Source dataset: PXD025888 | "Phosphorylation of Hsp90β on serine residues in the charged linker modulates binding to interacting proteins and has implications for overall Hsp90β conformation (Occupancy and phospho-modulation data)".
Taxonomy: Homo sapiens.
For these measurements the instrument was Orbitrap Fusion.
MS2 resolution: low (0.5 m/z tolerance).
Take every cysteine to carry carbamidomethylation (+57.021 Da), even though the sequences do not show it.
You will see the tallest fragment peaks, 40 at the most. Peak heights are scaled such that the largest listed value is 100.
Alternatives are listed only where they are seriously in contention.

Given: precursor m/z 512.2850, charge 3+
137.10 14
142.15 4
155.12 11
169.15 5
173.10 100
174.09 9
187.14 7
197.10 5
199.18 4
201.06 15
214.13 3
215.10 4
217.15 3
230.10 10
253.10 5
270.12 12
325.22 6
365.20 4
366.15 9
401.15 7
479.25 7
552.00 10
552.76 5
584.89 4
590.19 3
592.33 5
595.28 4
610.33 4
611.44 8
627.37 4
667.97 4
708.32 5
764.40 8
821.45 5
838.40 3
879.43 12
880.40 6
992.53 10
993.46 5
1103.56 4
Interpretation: SILTQIDHILMDK[Label:13C(6)15N(2)] (confidence 0.99)
Chemical formula: C61[13C]6H115N15[15N]2O21S
Theoretical neutral mass: 1533.8316 Da
Error: +1.0 ppm
Share of listed intensity explained: 67%
Organism: Homo sapiens
Precursor neutral mass: 1533.833 Da
Order taken from the database: S1-I2, T4-Q5
Labelled peaks: a2 173.10, b2 201.06, y1-H2O 137.10, y2 270.12, y7 879.43, y1 155.12, y9-H2O++ 552.00, y8 992.53, y6 764.40, y10++ 611.44, y3 401.15, y7 isotope 880.40, y8 isotope 993.46, y2-NH3 253.10, y5 627.37, y5-NH3 610.33, y9-NH3 1103.56, y11++ 667.97